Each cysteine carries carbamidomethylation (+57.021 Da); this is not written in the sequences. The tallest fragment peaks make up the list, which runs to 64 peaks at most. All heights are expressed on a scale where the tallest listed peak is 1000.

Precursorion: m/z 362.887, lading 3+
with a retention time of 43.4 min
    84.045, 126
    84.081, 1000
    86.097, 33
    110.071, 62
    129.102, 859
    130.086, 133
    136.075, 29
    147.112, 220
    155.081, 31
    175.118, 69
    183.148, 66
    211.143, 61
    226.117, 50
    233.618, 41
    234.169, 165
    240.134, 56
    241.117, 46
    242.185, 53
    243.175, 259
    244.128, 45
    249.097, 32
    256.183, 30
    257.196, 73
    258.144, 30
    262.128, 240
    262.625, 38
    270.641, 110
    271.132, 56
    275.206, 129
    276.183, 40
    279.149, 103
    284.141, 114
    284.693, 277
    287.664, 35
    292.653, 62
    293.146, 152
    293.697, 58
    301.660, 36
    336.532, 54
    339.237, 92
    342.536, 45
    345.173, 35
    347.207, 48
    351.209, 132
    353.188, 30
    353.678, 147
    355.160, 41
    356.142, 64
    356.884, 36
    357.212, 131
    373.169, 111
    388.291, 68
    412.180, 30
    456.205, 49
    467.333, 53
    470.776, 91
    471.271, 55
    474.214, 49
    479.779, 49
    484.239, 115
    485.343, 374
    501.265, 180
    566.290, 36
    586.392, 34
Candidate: KEDKTPIKK [0.99]
Modified residues: none; Intensity explained: 75%; Source protein: Microtubule-associated protein 1B (MAP1B, P46821); Protein positions: 663-671; Residues the ladder does not order: none
Identified fragments:
    84.045, 126 [immonium E-H2O]
    84.081, 1000 [immonium K-NH3]
    86.097, 33 [immonium L/I]
    110.071, 62 [none]
    129.102, 859 [y1-H2O]
    130.086, 133 [y1-NH3]
    136.075, 29 [none]
    147.112, 220 [y1]
    155.081, 31 [none]
    175.118, 69 [none]
    183.148, 66 [int PI-CO]
    211.143, 61 [int PI]
    226.117, 50 [none]
    233.618, 41 [none]
    234.169, 165 [none]
    240.134, 56 [b2-H2O]
    241.117, 46 [b2-NH3]
    242.185, 53 [int IK]
    243.175, 259 [y4^2]
    244.128, 45 [int DK]
    249.097, 32 [none]
    256.183, 30 [none]
    257.196, 73 [y2-H2O]
    258.144, 30 [b2]
    262.128, 240 [none]
    262.625, 38 [none]
    270.641, 110 [none]
    271.132, 56 [none]
    275.206, 129 [y2]
    276.183, 40 [none]
    279.149, 103 [none]
    284.141, 114 [none]
    284.693, 277 [y5-H2O^2]
    287.664, 35 [none]
    292.653, 62 [b5-H2O^2]
    293.146, 152 [b5-NH3^2]
    293.697, 58 [y5^2]
    301.660, 36 [b5^2]
    336.532, 54 [none]
    339.237, 92 [int PIK]
    342.536, 45 [none]
    345.173, 35 [a3]
    347.207, 48 [none]
    351.209, 132 [none]
    353.188, 30 [none]
    353.678, 147 [none]
    355.160, 41 [b3-H2O]
    356.142, 64 [b3-NH3]
    356.884, 36 [p-H2O^3]
    357.212, 131 [p-NH3^3]
    373.169, 111 [b3]
    388.291, 68 [y3]
    412.180, 30 [none]
    456.205, 49 [none]
    467.333, 53 [y4-H2O]
    470.776, 91 [b8^2]
    471.271, 55 [y8-NH3^2]
    474.214, 49 [int EDKT]
    479.779, 49 [y8^2]
    484.239, 115 [b4-NH3]
    485.343, 374 [y4]
    501.265, 180 [b4]
    566.290, 36 [none]
    586.392, 34 [y5]

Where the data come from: Source organism: Homo sapiens. Fragmentation | HCD.